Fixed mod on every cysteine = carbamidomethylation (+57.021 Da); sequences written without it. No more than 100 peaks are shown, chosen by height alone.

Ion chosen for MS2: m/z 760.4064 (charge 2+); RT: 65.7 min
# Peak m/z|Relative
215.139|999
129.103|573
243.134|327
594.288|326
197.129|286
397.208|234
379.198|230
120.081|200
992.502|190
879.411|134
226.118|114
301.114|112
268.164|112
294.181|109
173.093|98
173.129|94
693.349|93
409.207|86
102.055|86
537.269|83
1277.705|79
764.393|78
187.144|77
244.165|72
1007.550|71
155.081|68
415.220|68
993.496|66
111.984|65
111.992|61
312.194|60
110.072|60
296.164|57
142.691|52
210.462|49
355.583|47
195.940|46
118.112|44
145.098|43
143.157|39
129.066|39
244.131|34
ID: EIATLLDAVGGADKF
ID confidence: 0.99
Other possibilities: nothing close
Chemical formula: C68H110N16O23
Calculated monoisotopic mass: 1518.7930 Da
Cleavages seen: 10 of 14
Stretches of unproven order: E1-I2, A3-T4, G11-A12, K14-F15
What each peak is: 102.055 a_1; 120.081 immonium F; 129.066 GA internal; 145.098 AT-CO internal; 155.081 AT-H2O internal; 173.093 AT internal; 215.139 a_2; 243.134 b_2; 244.131 DK internal; 294.181 y_2; 301.114 GGAD internal; 397.208 b_4-H2O; 409.207 y_3; 415.220 b_4; 537.269 y_5; 594.288 y_6; 693.349 y_7; 764.393 y_8; 879.411 y_9; 992.502 y_10

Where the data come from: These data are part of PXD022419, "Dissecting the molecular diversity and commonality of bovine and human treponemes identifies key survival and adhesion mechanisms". Digestion was done with trypsin. The measurements were made on Q Exactive.